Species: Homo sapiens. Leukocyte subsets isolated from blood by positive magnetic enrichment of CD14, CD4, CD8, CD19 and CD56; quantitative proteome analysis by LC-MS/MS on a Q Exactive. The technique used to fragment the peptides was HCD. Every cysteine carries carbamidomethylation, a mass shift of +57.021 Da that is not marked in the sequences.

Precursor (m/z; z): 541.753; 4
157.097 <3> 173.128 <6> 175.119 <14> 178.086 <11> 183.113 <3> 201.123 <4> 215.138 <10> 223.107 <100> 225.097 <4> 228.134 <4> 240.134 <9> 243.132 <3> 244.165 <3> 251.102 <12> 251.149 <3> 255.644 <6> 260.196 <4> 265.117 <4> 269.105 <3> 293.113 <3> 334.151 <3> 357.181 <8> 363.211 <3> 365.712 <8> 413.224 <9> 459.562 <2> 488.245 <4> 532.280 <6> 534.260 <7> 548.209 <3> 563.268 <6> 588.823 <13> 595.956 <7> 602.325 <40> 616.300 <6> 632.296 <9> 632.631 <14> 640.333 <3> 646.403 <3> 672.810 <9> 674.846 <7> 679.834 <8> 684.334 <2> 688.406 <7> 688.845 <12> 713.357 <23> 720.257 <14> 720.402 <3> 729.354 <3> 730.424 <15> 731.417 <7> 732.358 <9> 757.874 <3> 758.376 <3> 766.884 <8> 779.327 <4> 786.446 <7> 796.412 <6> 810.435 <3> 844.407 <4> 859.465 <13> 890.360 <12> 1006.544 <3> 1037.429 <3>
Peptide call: SYEPSHDGDLGFEKGEQLR
How sure: firm
Mods: none
Elemental formula: C93H138N26O34
Theoretical neutral mass: 2162.9869 Da
Source protein: Tyrosine-protein kinase Lck (LCK, P06239)
Position in protein: 71-89
Neutral mass: 2162.983 Da
Residues whose order the peaks leave open: S1-Y2, E3-P4, G8-D9, G15-L18
Ions assigned: 223.107 -> a2; 602.325 -> y5; 730.424 -> y6; 175.119 -> y1; 859.465 -> y7; 588.823 -> y10++; 251.102 -> b2; 732.358 -> y13++; 365.712 -> y6++; 534.260 -> y14+++; 674.846 -> y12++; 532.280 -> y9++; 563.268 -> y15+++; 844.407 -> y15++; 225.097 -> internal SH; 265.117 -> internal YE-CO; 293.113 -> internal YE; 1006.544 -> y8